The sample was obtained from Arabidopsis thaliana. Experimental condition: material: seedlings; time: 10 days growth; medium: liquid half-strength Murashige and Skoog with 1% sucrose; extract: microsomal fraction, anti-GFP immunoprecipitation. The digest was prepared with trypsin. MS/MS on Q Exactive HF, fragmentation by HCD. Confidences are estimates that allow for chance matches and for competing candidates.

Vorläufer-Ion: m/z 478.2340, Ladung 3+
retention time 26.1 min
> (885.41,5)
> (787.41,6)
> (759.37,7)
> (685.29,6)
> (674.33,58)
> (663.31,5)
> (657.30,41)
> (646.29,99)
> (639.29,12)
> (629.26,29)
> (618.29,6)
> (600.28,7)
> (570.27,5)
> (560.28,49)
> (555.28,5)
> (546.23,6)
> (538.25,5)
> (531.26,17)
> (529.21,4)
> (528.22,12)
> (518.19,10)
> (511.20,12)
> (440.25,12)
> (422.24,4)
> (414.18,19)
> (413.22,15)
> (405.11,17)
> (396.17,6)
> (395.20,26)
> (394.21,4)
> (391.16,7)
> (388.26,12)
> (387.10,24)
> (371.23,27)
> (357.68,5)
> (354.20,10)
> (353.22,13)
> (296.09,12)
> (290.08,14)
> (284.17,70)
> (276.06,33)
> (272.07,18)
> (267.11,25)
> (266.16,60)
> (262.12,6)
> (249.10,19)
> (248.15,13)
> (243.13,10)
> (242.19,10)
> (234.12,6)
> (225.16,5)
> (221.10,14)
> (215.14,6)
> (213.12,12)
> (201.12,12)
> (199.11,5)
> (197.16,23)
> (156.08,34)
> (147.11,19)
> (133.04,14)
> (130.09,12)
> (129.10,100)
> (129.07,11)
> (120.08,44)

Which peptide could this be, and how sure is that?
#1 KIEC(+57.02)DINFEHK - confident

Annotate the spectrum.
120.08 imm(F)
129.10 y1-18
130.09 y1-17
133.04 imm(C(cam))
147.11 y1
215.14 IE-28 internal
225.16 b2-17
234.12 NF-28 internal
242.19 b2
243.13 IE internal
249.10 EH-18 internal
262.12 NF internal
266.16 y2-18
267.11 EH internal
272.07 EC(+57.02)-18 internal
276.06 C(+57.02)D internal
284.17 y2
290.08 EC(+57.02) internal
353.22 b3-18
354.20 b3-17
371.23 b3
387.10 EC(+57.02)D-18 internal
391.16 NFE internal
394.21 y6^2+
395.20 y3-18
396.17 FEH-18 internal
405.11 EC(+57.02)D internal
413.22 y3
414.18 FEH internal
518.19 IEC(+57.02)D internal
531.26 b4
560.28 y4
618.29 a5
629.26 b5-17
646.29 b5
657.30 y5-17
674.33 y5
759.37 b6
787.41 y6
885.41 y7-17